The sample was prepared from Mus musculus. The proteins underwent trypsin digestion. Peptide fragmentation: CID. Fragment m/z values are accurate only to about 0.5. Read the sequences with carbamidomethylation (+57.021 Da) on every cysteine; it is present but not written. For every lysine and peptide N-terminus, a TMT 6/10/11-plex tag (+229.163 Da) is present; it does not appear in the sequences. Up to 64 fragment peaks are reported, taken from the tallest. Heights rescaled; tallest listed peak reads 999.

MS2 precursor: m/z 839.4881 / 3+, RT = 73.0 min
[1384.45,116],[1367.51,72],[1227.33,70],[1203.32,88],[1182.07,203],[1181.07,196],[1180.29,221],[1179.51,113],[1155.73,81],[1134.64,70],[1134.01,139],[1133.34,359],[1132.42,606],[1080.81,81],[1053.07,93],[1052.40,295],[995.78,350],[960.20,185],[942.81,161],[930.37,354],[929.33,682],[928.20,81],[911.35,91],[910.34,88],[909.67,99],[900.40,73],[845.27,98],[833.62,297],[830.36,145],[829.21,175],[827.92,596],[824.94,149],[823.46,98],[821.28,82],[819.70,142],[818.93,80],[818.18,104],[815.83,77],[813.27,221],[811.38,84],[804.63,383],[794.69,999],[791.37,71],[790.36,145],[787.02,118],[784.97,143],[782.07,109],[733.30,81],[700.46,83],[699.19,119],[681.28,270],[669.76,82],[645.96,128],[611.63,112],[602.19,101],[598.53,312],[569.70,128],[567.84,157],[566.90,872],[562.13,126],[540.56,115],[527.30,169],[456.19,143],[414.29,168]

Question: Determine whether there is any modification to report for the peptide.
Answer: The answer is no.

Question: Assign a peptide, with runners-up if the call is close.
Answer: ALLATETPEASAPGTSGKK
How sure: 0.99

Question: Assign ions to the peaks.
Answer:
414.29 b2
527.30 b3
566.90 y7²⁺
598.53 b4
645.96 y9²⁺
681.28 y10²⁺ or b5-H2O
699.19 b5
733.30 y2
790.36 y3
791.37 y3 13C
794.69 y12²⁺
811.38 b15-H2O²⁺ or b6-NH3
833.62 precursor-H2O³⁺
845.27 y13²⁺
900.40 y14-H2O²⁺
909.67 y14²⁺
911.35 b7-H2O
929.33 b7
930.37 b7 13C
960.20 y15²⁺
995.78 y16²⁺
1052.40 y17²⁺
1132.42 y7
1133.34 y7 13C
1155.73 b9
1384.45 b12